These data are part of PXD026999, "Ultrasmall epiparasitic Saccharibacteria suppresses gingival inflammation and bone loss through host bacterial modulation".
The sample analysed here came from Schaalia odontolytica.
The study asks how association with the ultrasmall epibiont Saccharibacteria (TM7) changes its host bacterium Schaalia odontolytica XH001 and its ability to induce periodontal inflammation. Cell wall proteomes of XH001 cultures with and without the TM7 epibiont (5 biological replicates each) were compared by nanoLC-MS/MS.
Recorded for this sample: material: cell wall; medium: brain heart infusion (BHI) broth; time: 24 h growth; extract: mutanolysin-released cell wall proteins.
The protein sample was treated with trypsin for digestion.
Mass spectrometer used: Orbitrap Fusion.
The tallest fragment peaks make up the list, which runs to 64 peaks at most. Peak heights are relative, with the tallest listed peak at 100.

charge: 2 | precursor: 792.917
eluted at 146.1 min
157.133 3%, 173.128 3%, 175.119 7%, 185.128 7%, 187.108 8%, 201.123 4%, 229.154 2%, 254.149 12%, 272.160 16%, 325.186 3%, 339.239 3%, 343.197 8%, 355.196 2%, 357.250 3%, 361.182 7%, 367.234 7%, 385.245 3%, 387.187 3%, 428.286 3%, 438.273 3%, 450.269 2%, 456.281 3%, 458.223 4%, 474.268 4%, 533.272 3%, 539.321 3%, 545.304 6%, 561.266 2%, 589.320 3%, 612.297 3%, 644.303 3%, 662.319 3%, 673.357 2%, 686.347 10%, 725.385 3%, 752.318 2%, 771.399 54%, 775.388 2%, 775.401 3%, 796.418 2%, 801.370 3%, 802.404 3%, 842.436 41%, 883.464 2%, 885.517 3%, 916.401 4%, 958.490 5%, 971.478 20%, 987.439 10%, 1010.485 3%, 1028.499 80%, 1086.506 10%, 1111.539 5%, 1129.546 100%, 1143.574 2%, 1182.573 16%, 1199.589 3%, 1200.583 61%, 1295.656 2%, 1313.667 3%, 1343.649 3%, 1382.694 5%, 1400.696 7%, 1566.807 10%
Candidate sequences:
#1 LASLATGEAPEAIADR | high
Mods: none; Matched intensity: 80%; Bonds covered: 12 of 15; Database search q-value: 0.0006; Precursor neutral mass: 1583.819 Da; Order taken from the database: L1-A2, P10-E11, A14-D15
Labelled peaks:
y1: 175.119
y3: 361.182
y4: 474.268
y5: 545.304
y7: 771.399
y8: 842.436
y9: 971.478
y10: 1028.499
y11: 1129.546
y12: 1200.583
y13: 1313.667
y14: 1400.696
b2: 185.128
b3: 272.160
b4: 385.245
b5: 456.281
y10-18: 1010.485
y11-18: 1111.539
y12-18: 1182.573
y13-18: 1295.656
y14-18: 1382.694
b3-18: 254.149
b4-18: 367.234
b5-18: 438.273
b6-18: 539.321
b8-18: 725.385
b9-18: 796.418
a2: 157.133
a4: 357.250
a5: 428.286
internal SL-28: 173.128
internal SL: 201.123
internal ASLA: 343.197